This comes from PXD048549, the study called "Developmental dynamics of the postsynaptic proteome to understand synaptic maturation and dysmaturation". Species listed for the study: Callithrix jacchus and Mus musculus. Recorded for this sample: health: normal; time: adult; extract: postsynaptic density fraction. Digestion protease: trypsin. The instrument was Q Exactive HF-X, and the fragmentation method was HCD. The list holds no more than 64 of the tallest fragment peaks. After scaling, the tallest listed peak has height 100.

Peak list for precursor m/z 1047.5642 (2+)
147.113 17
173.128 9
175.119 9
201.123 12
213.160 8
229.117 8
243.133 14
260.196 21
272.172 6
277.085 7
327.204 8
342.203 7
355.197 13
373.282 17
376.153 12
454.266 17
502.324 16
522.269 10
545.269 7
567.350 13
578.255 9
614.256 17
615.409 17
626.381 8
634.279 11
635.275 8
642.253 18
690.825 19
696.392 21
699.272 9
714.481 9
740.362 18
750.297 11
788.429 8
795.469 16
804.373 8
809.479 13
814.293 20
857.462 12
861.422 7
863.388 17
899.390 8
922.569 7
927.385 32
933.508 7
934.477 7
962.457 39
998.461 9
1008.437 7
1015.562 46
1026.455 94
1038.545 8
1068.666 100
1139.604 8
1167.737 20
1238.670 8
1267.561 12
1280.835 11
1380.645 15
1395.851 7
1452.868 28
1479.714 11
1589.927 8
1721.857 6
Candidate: DIM(+15.99)EHGDLVPSGIVLELLK
Match confidence: 99%
Chemical formula: C93H156N22O30S
Precursor mass error: +2.9 ppm
Intensity explained: 84%
Backbone bonds with an ion: 15 of 18
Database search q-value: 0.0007
Organism: Callithrix jacchus
Stretches of unproven order: D1-I2, P10-G12
Ions assigned:
147.11,y1
201.12,a2
213.16,internal-LV
229.12,b2
243.13,internal-LE
260.20,y2
277.09,internal-M(+15.99)E
342.20,internal-VLE
355.20,internal-PSGI
373.28,y3
376.15,b3
454.27,internal-PSGIV
502.32,y4
567.35,internal-PSGIVL
578.26,b5-CH4SO
614.26,a5
615.41,y5
634.28,b12 2+
635.28,b6-CH4SO
642.25,b5
690.83,b13 2+
699.27,b6
714.48,y6
740.36,b14 2+
795.47,y15 2+
814.29,b7
861.42,b16 2+
863.39,b8-CH4SO
899.39,a8
927.39,b8
933.51,y17 2+
962.46,b9-CH4SO
998.46,a9
1008.44,b9-H2O
1015.56,precursor-CH4SO 2+
1026.46,b9
1038.55,precursor-H2O 2+
1068.67,y10
1167.74,y11
1267.56,b12
1280.84,y12
1380.65,b13
1395.85,y13
1452.87,y14
1479.71,b14
1589.93,y15
1721.86,b16